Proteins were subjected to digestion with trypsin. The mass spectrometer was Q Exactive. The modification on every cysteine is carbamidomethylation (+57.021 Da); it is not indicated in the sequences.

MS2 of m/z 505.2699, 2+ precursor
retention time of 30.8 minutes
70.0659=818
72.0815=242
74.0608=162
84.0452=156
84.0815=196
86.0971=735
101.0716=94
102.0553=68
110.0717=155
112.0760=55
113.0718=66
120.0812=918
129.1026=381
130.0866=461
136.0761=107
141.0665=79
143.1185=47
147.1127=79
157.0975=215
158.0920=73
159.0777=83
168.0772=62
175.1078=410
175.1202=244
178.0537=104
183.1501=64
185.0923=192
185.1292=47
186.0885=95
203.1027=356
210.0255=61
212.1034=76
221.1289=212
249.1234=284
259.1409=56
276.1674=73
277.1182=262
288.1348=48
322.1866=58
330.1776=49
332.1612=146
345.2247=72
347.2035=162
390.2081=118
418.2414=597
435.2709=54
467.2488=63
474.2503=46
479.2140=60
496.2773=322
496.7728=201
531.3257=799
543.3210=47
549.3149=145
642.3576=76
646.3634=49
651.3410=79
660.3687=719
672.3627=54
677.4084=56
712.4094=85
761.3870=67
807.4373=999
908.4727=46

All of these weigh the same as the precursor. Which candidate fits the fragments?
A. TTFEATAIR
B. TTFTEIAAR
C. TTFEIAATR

TTFEIAATR (C). b and y ions that find a matching peak: 7 for A, 5 for B and 9 for C.

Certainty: high, 99%
Assignments: 175.1202 (y1), 276.1674 (y2), 347.2035 (y3), 418.2414 (y4), 531.3257 (y5), 660.3687 (y6), 807.4373 (y7), 203.1027 (b2), 479.2140 (b4), 158.0920 (y1-NH3), 259.1409 (y2-NH3), 330.1776 (y3-NH3), 642.3576 (y6-H2O), 185.0923 (b2-H2O), 332.1612 (b3-H2O), 74.0608 (a1), 175.1078 (a2), 185.1292 (int(IA)), 221.1289 (int(TF-CO)), 249.1234 (int(TF)), 277.1182 (int(FE)), 84.0452 (immonium E-H2O), 86.0971 (immonium L/I), 102.0553 (immonium E), 120.0812 (immonium F)